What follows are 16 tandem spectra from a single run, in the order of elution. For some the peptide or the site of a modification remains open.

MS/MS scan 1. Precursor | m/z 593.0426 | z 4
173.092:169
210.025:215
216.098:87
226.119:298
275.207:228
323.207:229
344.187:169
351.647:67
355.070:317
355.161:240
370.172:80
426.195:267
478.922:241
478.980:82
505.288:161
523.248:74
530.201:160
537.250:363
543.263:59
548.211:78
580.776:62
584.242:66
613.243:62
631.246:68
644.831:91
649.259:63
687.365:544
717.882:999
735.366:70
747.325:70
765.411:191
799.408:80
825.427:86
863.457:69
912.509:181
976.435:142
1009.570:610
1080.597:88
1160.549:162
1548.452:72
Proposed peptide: ATSGAC(+57.02)TASQPQEAPPKPAEDKK (probable)
Calculated monoisotopic mass: 2368.1329 Da | Precursor mass error: +3.5 ppm | Matched intensity: 70%
Peak annotations: 173.09 = b2; 216.10 = internal SQ; 226.12 = internal QP; 275.21 = y2; 323.21 = internal PPK; 344.19 = y6^2; 355.16 = internal PQE; 370.17 = b5-H2O; 426.20 = internal PQEA; 478.92 = y13^3; 505.29 = y9^2; 523.25 = internal PQEAP; 530.20 = b6-H2O; 548.21 = b6; 631.25 = b7-H2O; 649.26 = b7; 687.37 = y6; 717.88 = y13^2; 825.43 = y15^2; 912.51 = y8; 1009.57 = y9; 1080.60 = y10

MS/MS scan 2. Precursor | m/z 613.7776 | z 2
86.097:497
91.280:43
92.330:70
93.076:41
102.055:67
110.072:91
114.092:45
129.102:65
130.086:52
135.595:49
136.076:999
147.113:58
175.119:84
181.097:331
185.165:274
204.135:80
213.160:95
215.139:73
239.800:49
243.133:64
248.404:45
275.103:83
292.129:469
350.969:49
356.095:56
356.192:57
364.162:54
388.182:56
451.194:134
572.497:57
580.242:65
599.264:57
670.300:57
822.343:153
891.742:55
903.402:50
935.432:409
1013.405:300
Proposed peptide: YQLNQESC(+57.02)GK (secure)
Calculated monoisotopic mass: 1225.5397 Da | Precursor mass error: +0.7 ppm | Matched intensity: 62%
Peak annotations: 86.10 = imm L/I; 102.06 = imm E; 129.10 = y1-H2O; 130.09 = y1-NH3; 136.08 = imm Y; 147.11 = y1; 204.14 = y2; 275.10 = b2-NH3; 292.13 = b2; 356.19 = internal QLN; 364.16 = y3; 388.18 = b3-NH3; 451.19 = y4; 580.24 = y5; 822.34 = y7; 935.43 = y8

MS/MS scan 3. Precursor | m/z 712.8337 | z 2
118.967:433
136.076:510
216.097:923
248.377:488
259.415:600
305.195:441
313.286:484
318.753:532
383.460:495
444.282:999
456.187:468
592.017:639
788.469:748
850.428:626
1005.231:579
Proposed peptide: TNETEYQDPTVK (probable)
Calculated monoisotopic mass: 1423.6467 Da | Precursor mass error: +4.3 ppm | Matched intensity: 34%
Peak annotations: 136.08 = imm Y; 216.10 = b2; 444.28 = y4; 850.43 = y7

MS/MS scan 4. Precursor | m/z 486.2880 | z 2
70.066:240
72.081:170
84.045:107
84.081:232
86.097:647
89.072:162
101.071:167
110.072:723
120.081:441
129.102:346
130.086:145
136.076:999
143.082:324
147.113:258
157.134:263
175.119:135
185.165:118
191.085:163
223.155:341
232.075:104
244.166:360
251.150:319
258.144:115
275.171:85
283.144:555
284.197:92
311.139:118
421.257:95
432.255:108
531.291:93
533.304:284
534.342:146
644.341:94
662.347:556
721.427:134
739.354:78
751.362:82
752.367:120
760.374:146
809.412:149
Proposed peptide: HLGLLYQK (secure)
Calculated monoisotopic mass: 970.5600 Da | Precursor mass error: +1.5 ppm | Matched intensity: 50%
Peak annotations: 84.05 = imm Q-NH3; 84.08 = imm K-NH3; 86.10 = imm L/I; 101.07 = imm Q; 110.07 = imm H; 129.10 = y1-H2O; 130.09 = y1-NH3; 136.08 = imm Y; 147.11 = y1; 223.16 = a2; 251.15 = b2; 258.14 = y2-NH3; 275.17 = y2; 284.20 = internal LGL; 421.26 = b4; 534.34 = b5; 721.43 = y6

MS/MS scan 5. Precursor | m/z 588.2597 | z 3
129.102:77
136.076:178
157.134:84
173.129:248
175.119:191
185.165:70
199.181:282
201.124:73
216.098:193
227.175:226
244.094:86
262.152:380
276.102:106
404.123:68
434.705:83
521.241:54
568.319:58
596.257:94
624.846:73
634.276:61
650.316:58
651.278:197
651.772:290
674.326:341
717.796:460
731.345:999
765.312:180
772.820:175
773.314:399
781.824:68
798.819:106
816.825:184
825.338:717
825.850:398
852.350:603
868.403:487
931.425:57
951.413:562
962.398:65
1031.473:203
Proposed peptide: LSQDQC(+57.02)YHGPWESR (secure)
Calculated monoisotopic mass: 1761.7529 Da | Precursor mass error: +2.5 ppm | Matched intensity: 66%
Peak annotations: 136.08 = imm Y; 173.13 = a2; 175.12 = y1; 201.12 = b2; 216.10 = internal SQ; 244.09 = internal QD; 262.15 = y2; 404.12 = internal DQC(+57.02); 434.71 = y7^2; 596.26 = y9^2; 651.28 = y10-H2O^2; 651.77 = y10-NH3^2; 674.33 = y5; 717.80 = y11^2; 731.35 = y6; 772.82 = y12-H2O^2; 773.31 = y12-NH3^2; 781.82 = y12^2; 816.83 = y13-NH3^2; 825.34 = y13^2; 868.40 = y7; 1031.47 = y8

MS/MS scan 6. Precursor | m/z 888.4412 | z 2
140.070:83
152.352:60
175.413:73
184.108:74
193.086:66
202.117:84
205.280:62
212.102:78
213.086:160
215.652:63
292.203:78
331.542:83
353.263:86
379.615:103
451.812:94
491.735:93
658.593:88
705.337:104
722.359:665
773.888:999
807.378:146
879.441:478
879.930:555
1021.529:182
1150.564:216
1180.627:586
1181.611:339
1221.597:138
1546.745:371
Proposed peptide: QTPDLAENGKPWTYR (probable)
Calculated monoisotopic mass: 1774.8638 Da | Precursor mass error: +2.3 ppm | Matched intensity: 65%
Peak annotations: 202.12 = a2; 212.10 = b2-H2O; 213.09 = b2-NH3; 705.34 = y5-NH3; 722.36 = y5; 773.89 = y13^2; 879.44 = p-H2O^2; 879.93 = p-NH3^2; 1021.53 = y8; 1150.56 = y9; 1221.60 = y10; 1546.75 = y13

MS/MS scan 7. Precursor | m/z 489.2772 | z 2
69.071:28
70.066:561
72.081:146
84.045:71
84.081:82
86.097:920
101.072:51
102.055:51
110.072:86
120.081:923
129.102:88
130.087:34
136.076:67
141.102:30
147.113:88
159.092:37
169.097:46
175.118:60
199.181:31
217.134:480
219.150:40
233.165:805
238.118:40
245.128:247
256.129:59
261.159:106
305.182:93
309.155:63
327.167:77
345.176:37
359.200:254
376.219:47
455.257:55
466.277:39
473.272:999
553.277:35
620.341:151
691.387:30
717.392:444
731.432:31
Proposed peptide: FIPFPASAK (secure)
Calculated monoisotopic mass: 976.5382 Da | Precursor mass error: +1.7 ppm | Matched intensity: 88%
Peak annotations: 70.07 = imm P; 84.08 = imm K-NH3; 86.10 = imm L/I; 120.08 = imm F; 129.10 = y1-H2O; 130.09 = y1-NH3; 141.10 = internal PA-CO; 147.11 = y1; 169.10 = internal PA; 217.13 = internal PF-CO; 233.17 = a2; 238.12 = internal PAS-H2O; 245.13 = internal PF; 256.13 = internal PAS; 261.16 = b2; 305.18 = y3; 327.17 = internal PASA; 359.20 = y7^2; 376.22 = y4; 455.26 = y5-H2O; 473.27 = y5; 620.34 = y6; 717.39 = y7

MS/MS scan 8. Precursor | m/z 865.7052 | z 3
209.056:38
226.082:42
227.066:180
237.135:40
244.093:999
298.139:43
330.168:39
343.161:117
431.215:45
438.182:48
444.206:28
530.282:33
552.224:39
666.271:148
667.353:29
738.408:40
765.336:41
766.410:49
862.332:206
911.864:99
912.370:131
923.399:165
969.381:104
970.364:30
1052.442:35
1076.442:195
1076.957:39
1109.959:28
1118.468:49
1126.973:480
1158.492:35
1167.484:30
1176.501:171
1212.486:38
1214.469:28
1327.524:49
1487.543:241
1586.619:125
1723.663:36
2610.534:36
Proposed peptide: DQVTTLDVHVC(+57.02)DC(+57.02)EGTVNNC(+57.02)MK (secure)
Calculated monoisotopic mass: 2594.0869 Da | Precursor mass error: +2.6 ppm | Matched intensity: 89%
Peak annotations: 226.08 = b2-H2O; 227.07 = b2-NH3; 237.14 = internal VH; 244.09 = b2; 343.16 = b3; 431.22 = internal TTLD; 438.18 = y3; 444.21 = b4; 552.22 = y4; 666.27 = y5; 765.34 = y6; 862.33 = y14^2; 911.86 = y15^2; 912.37 = y15^2 M+1; 923.40 = y8; 969.38 = y16^2; 1052.44 = y9; 1076.44 = y18^2; 1118.47 = y19-NH3^2; 1126.97 = y19^2; 1167.48 = y20-H2O^2; 1176.50 = y20^2; 1212.49 = y10; 1327.52 = y11; 1487.54 = y12; 1586.62 = y13; 1723.66 = y14

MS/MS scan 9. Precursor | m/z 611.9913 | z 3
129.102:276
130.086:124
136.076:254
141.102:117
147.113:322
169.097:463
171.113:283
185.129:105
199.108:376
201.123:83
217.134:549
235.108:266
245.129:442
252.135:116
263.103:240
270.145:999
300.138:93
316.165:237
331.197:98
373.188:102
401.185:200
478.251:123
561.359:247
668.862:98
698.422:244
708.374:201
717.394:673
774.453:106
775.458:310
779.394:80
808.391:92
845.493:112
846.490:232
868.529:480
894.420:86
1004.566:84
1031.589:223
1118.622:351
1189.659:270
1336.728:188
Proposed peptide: TPAMPFASYGLHTSLLK (secure)
Calculated monoisotopic mass: 1832.9495 Da | Precursor mass error: +1.4 ppm | Matched intensity: 79%
Peak annotations: 129.10 = y1-H2O; 130.09 = y1-NH3; 136.08 = imm Y; 141.10 = internal PA-CO; 147.11 = y1; 169.10 = internal PA; 171.11 = a2; 199.11 = b2; 201.12 = internal SL; 217.13 = internal PF-CO; 245.13 = internal PF; 252.14 = b3-H2O; 270.15 = b3; 300.14 = internal PAM; 316.17 = internal PFA; 373.19 = a4; 401.19 = b4; 561.36 = y5; 668.86 = y12^2; 698.42 = y6; 717.39 = y13^2; 868.53 = y8; 1031.59 = y9; 1118.62 = y10; 1189.66 = y11; 1336.73 = y12

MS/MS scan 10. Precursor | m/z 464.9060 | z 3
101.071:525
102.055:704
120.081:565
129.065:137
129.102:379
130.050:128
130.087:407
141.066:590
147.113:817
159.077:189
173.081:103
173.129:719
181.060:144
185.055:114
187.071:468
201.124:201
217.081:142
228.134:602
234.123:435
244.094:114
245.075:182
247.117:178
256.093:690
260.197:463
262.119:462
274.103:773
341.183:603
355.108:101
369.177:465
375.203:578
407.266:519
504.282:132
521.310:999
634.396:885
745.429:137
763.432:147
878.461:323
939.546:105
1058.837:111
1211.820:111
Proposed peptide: ADSLQDEINFLK (secure)
Calculated monoisotopic mass: 1391.6933 Da | Precursor mass error: +2.1 ppm | Matched intensity: 84%
Peak annotations: 101.07 = imm Q; 102.06 = imm E; 120.08 = imm F; 129.10 = y1-H2O; 130.09 = y1-NH3; 147.11 = y1; 159.08 = a2; 173.13 = internal SL-CO; 187.07 = b2; 201.12 = internal SL; 217.08 = internal DE-CO; 228.13 = internal IN; 234.12 = internal NF-CO; 244.09 = internal QD; 245.08 = internal DE; 256.09 = b3-H2O; 260.20 = y2; 262.12 = internal NF; 274.10 = b3; 369.18 = b4-H2O; 375.20 = internal INF; 407.27 = y3; 504.28 = y4-NH3; 521.31 = y4; 634.40 = y5; 745.43 = y6-H2O; 763.43 = y6; 878.46 = y7

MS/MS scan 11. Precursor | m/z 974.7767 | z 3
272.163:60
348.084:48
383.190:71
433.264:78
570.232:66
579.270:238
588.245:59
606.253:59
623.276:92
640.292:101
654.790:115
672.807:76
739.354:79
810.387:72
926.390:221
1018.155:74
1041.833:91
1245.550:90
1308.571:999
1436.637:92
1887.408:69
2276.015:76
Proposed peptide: C(+57.02)GTLSSPPSASEAVAAQPGEVTMDAMMAR (uncertain)
Peak annotations: 272.16 = internal GTL; 383.19 = internal PGEV; 579.27 = y5; 588.25 = b6-H2O; 606.25 = b6; 654.79 = y12^2; 926.39 = y8; 1245.55 = b13; 1308.57 = y12; 1436.64 = y13

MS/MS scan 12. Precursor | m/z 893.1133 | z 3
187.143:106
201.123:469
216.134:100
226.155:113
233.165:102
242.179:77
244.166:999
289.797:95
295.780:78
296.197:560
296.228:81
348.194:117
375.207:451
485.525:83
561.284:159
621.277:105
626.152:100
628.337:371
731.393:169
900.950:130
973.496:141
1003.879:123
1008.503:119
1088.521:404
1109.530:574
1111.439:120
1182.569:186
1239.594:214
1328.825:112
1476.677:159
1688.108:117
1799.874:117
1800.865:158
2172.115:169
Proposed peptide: VTLFSDSKPLGSEDIDNQGLWMPK (probable)
Calculated monoisotopic mass: 2676.3105 Da | Precursor mass error: +2.8 ppm | Matched intensity: 58%
Peak annotations: 201.12 = b2; 216.13 = internal SK; 226.16 = y2-H2O; 244.17 = y2; 296.20 = b3-H2O; 348.19 = internal LFS; 375.21 = y3; 561.28 = y4; 731.39 = y6; 973.50 = y8; 1088.52 = y9; 1182.57 = y21^2; 1799.87 = y16; 1800.87 = b17-H2O

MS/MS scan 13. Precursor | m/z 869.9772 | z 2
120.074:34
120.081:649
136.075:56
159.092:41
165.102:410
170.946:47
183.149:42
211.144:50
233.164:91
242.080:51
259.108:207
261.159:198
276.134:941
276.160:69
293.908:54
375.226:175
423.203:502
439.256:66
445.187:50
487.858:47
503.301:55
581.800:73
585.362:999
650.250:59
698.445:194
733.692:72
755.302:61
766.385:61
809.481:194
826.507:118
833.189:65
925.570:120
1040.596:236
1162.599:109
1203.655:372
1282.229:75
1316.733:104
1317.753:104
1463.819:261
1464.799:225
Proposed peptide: FQFLYDVQLPIVEK (secure)
Calculated monoisotopic mass: 1737.9342 Da | Precursor mass error: +3.3 ppm | Matched intensity: 77%
Peak annotations: 120.08 = imm F; 136.08 = imm Y; 183.15 = internal LP-CO; 211.14 = internal LP; 233.16 = internal FL-CO; 259.11 = b2-NH3; 261.16 = internal FL; 276.13 = b2; 276.16 = y2; 375.23 = y3; 423.20 = b3; 439.26 = internal PIVE; 585.36 = y5; 698.45 = y6; 809.48 = y7-NH3; 826.51 = y7; 925.57 = y8; 1040.60 = y9; 1203.66 = y10; 1316.73 = y11; 1463.82 = b12

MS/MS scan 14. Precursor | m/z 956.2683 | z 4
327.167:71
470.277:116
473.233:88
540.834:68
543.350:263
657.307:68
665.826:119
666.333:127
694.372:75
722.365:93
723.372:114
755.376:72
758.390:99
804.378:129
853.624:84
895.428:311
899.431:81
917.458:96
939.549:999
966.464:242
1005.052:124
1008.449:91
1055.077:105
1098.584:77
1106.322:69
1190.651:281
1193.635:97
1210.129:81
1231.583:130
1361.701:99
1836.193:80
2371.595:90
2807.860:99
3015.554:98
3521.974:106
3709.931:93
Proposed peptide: VLMTC(+57.02)QALGEQVIALSVGNRPSLSNPFPAVEPTVVK (uncertain)
Peak annotations: 470.28 = y9^2; 543.35 = y5; 804.38 = b7; 917.46 = b8; 939.55 = y9; 1005.05 = y19^2; 1231.58 = b11

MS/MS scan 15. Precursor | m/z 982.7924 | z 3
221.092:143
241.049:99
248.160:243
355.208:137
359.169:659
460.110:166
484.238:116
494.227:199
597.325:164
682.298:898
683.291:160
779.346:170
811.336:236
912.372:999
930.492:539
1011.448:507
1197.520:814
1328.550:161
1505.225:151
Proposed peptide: SGAKYGLPDSLAILSEM(+15.99)GEVTEGMMDTK (probable)
Calculated monoisotopic mass: 2945.3708 Da | Precursor mass error: -5.2 ppm | Matched intensity: 66%
Peak annotations: 221.09 = internal YG; 248.16 = y2; 484.24 = internal PDSLA; 494.23 = y4; 597.33 = internal PDSLAI; 682.30 = y6; 811.34 = y7; 912.37 = y8; 1011.45 = y9; 1197.52 = y11

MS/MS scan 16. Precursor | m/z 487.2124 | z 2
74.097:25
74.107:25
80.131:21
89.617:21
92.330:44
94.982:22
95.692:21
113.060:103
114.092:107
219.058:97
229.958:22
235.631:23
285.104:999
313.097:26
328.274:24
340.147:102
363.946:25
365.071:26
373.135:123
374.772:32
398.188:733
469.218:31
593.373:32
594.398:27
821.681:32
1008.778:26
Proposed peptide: HM(+15.99)SESPNR (uncertain)
Peak annotations: 285.10 = b2

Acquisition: In terms of species, the sample is from Mus musculus. Ten commonly used mouse syngeneic tumor models were characterised by proteomics, alongside genomics and transcriptomics, to compare them with human tumors for immuno-oncology model selection. Cells grown in vitro and tumors grown in immunocompetent strain-matched mice were split into membrane-enriched and soluble fractions. These runs are membrane fractions, one per model. Lysis in 100 mM sodium carbonate; 20,000 g pellet as membrane fraction solubilised in RIPA; FASP digestion with trypsin/LysC; nano-LC C18 EASY-Spray column on Q Exactive, label-free (LFQ). Experimental condition: strain: 4T1; tumor type: breast cancer; extract: membrane-enriched fraction. The proteins were cleaved with trypsin. Tandem mass spectra were obtained on Q Exactive by means of HCD fragmentation.